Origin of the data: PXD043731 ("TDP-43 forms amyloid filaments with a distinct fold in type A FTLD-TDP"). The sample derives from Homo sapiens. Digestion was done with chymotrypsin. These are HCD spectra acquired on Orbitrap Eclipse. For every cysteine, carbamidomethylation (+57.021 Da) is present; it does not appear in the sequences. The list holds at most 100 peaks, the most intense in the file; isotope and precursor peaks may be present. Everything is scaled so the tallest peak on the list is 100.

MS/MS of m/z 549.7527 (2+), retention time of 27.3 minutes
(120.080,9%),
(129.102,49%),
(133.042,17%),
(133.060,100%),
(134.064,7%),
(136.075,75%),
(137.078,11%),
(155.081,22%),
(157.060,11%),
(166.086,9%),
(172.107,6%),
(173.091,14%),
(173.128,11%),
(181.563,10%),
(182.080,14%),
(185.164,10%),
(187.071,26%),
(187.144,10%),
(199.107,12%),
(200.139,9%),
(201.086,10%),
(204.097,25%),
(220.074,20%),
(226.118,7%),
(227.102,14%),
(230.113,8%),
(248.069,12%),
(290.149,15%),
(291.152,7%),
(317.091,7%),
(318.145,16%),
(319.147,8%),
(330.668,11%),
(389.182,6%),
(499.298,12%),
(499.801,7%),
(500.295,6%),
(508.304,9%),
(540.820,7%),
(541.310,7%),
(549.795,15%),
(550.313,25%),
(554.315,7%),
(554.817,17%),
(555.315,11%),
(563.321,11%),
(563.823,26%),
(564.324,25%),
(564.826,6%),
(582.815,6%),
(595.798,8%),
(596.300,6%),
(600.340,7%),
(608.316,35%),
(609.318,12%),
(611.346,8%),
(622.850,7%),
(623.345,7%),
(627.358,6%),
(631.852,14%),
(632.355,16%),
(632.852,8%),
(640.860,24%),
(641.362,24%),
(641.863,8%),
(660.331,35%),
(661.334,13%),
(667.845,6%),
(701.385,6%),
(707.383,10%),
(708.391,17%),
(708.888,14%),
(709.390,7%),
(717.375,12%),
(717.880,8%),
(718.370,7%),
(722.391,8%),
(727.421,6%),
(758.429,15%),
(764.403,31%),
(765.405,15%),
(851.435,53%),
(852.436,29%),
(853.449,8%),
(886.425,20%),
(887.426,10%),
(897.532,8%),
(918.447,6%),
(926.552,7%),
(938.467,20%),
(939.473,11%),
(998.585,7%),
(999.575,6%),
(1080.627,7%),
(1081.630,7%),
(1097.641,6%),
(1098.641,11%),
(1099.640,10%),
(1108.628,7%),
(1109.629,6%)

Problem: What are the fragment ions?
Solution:
m/z 166.086: y1 +F
m/z 608.316: y6
m/z 707.383: y7 +V
m/z 764.403: y8 +G
m/z 851.435: y9 +S
m/z 938.467: y10 +S
m/z 248.069: b2 +CS
m/z 317.091: b3-18
m/z 133.042: a1
m/z 220.074: a2
m/z 120.080: imm(F)
m/z 609.318: y6 M+1
m/z 765.405: y8 M+1
m/z 852.436: y9 M+1
m/z 939.473: y10 M+1

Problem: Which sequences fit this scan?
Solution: CSSGVGRTGAF
Confidence in the match: 0.99